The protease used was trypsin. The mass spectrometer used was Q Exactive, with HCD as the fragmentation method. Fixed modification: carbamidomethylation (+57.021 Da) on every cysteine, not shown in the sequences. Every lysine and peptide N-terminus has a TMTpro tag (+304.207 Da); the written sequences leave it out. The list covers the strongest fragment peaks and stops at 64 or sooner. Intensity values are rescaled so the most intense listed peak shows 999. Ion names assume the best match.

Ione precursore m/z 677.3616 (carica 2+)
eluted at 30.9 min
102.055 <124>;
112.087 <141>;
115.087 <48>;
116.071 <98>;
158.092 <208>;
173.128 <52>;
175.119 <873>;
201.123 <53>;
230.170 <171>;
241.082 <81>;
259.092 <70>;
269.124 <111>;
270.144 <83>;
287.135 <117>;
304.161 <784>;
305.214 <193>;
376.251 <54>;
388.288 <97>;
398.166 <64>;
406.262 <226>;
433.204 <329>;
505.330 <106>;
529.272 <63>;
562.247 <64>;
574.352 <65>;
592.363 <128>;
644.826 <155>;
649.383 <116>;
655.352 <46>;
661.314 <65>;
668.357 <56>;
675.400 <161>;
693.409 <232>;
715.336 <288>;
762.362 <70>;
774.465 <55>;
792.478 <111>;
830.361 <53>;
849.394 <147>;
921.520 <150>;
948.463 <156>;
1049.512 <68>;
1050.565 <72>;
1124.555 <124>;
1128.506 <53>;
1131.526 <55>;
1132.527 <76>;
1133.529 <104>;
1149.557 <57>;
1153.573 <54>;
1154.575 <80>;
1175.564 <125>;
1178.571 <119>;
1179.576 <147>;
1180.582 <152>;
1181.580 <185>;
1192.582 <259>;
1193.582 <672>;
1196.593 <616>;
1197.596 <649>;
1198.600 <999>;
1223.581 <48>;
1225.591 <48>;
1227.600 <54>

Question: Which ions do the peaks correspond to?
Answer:
y1: 175.119
y2: 304.161
y3: 433.204
y4: 562.247
y5: 661.314
y6: 762.362
y7: 849.394
y8: 948.463
b1: 406.262
b2: 505.330
b3: 592.363
b4: 693.409
b5: 792.478
b6: 921.520
b7: 1050.565
y1-NH3: 158.092
y2-NH3: 287.135
b3-H2O: 574.352
b4-H2O: 675.400
b5-H2O: 774.465
parent-H2O++: 668.357
immonium E: 102.055
immonium R-NH3: 112.087
cleaved tag: 305.214

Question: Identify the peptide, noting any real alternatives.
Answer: {"TVSTVEEER": "almost certain, 99%"}

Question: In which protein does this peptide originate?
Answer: Persulfide dioxygenase ETHE1, mitochondrial (ETHE1, O95571), residues 201 to 209.